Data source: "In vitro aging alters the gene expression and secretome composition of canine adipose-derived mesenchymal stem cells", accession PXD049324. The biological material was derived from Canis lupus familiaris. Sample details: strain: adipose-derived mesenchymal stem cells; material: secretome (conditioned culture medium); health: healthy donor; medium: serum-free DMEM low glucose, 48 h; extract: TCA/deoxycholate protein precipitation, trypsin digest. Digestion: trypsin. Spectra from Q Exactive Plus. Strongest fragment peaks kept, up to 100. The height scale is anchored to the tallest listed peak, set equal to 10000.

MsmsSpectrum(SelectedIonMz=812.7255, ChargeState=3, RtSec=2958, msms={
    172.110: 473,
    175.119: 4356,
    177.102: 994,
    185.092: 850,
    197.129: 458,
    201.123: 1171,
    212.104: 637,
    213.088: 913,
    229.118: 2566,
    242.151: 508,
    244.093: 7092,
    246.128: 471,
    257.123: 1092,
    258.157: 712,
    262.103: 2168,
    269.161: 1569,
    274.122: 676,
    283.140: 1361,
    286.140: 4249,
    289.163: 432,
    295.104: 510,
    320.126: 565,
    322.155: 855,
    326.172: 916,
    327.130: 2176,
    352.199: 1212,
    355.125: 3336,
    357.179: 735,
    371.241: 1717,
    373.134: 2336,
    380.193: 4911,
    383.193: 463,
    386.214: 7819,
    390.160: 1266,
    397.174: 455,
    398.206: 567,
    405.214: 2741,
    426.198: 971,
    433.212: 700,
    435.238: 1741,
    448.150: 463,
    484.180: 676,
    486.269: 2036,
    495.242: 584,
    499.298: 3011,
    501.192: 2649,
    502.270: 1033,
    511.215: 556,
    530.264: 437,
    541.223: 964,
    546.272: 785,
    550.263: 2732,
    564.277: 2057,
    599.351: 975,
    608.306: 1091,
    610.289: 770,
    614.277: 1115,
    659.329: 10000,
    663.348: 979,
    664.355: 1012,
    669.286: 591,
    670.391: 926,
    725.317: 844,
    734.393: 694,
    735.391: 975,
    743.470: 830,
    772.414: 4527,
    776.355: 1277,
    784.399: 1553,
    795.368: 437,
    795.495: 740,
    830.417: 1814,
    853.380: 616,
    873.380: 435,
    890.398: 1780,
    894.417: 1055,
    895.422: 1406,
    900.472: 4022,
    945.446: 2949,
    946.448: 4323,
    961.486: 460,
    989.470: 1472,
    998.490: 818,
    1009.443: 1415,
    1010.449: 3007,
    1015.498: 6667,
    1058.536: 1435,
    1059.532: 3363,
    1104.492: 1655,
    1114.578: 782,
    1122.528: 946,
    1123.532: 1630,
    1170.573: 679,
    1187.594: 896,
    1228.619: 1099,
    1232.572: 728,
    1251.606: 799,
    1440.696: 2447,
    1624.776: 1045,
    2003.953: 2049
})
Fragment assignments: y(1) 175.119, y(2) 289.163, y(3) 386.214, y(4) 499.298, y(5) 659.329, y(6) 772.414, y(7) 900.472, y(8) 1015.498, y(9) 1114.578, y(10) 1228.619, y(12) 1440.696, y(14) 1624.776, y(18) 2003.953, b(2) 229.118, b(3) 286.140, b(4) 433.212, b(5) 530.264, y(17)-NH3^2 945.446, b(8)-NH3 795.368, a(2) 201.123, a(4) 405.214, a(5) 502.270, internal PGQ 283.140, internal DGF 320.126, internal PDN 327.130, internal DQI 357.179, internal PPGQ 380.193, internal PSPD 397.174, internal PDNV 426.198, internal PSPDN 511.215, internal PDNVD 541.223, internal PPGQPS 564.277, internal PDNVDQ 669.286
Candidate peptides:
* LDGFPPGQPSPDNVDQIC(+57.02)LPNR (0.99)
Modified residues: carbamidomethylation on C18
Bonds covered: 16 of 21
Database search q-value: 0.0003
Observed mass: 2435.155 Da
Stretches of unproven order: L1-D2, P6-Q8, P9-S10, P11-D12